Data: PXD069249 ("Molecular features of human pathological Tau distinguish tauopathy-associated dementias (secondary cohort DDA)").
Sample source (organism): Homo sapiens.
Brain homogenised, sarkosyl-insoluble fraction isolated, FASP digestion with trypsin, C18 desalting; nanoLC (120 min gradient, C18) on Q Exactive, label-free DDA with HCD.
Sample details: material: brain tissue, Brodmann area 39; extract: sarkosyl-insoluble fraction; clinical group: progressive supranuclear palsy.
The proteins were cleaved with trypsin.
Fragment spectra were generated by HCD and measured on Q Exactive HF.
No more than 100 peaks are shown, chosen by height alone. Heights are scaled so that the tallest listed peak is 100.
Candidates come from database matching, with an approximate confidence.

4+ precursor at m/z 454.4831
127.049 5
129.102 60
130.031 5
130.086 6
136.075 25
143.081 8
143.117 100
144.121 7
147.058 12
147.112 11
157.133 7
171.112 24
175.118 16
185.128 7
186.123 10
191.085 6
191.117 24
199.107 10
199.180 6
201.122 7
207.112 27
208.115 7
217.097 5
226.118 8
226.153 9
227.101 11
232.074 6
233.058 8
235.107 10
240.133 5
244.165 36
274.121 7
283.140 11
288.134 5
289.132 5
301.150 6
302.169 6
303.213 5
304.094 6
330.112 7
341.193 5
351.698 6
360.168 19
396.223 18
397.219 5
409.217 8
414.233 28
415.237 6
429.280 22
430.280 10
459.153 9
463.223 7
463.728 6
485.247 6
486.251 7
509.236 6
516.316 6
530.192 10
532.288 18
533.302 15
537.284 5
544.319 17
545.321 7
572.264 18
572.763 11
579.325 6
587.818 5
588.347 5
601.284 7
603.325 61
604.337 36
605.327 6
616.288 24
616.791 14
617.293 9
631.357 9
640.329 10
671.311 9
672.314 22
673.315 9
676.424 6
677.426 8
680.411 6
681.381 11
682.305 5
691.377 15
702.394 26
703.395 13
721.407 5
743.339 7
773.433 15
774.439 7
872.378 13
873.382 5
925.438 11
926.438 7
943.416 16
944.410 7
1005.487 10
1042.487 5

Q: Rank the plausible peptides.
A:
1) AVGDKLPECEAVC(pam)GKPK, 90%

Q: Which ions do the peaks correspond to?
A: 143.117 -> a(2), 603.325 -> y(5), 129.102 -> y(1)-H2O, 244.165 -> y(2), 414.233 -> internal-GDKL, 702.394 -> y(6), 171.112 -> b(2), 616.288 -> y(11)²⁺, 429.280 -> y(4), 360.168 -> internal-C(pam)GK, 773.433 -> y(7), 616.791 -> y(11)²⁺ 13C, 703.395 -> y(6) 13C, 147.112 -> y(1), 681.381 -> b(7), 1005.487 -> y(9), 430.280 -> y(4) 13C, 530.192 -> internal-PECEA, 459.153 -> internal-PECE, 617.293 -> y(11)²⁺ 13C2, 226.153 -> y(2)-H2O, 330.112 -> internal-PEC, 774.439 -> y(7) 13C, 144.121 -> a(2) 13C, 351.698 -> y(6)²⁺, 302.169 -> y(5)²⁺, 130.086 -> y(1)-NH3, 304.094 -> internal-CEA, 415.237 -> internal-GDKL 13C, 301.150 -> internal-GDK, 341.193 -> b(7)²⁺, 1042.487 -> b(10)

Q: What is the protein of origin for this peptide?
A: Haptoglobin (HP, P00738), residues 137 to 153 (other genes whose proteins hold it: 1).

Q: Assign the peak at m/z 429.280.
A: Ion: y(4). m/z: 429.280. Corresponds to the last 4 residues (GKPK), charge 1+.

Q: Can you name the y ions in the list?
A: y1, y2, y4, y5, y6, y7, y9 and y11.